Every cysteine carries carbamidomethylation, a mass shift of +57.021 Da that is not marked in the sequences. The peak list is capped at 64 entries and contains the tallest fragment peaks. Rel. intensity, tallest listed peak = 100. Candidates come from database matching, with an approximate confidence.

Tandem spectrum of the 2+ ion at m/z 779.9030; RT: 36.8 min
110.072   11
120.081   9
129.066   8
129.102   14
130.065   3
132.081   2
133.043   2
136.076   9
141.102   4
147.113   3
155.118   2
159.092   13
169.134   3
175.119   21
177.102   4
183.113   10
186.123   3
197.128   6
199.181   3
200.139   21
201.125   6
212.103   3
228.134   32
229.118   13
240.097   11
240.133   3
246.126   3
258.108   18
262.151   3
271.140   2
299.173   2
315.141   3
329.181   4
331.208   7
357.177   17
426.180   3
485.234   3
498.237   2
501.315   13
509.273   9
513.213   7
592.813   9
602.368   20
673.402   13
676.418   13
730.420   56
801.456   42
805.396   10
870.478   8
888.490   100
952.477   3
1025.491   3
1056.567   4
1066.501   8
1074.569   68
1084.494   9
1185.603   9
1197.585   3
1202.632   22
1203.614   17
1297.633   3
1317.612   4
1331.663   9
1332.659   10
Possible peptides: no peptide assigned
Precursor neutral mass: 1557.791 Da

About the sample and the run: Digested with trypsin. Data were collected with HCD fragmentation on Q Exactive HF.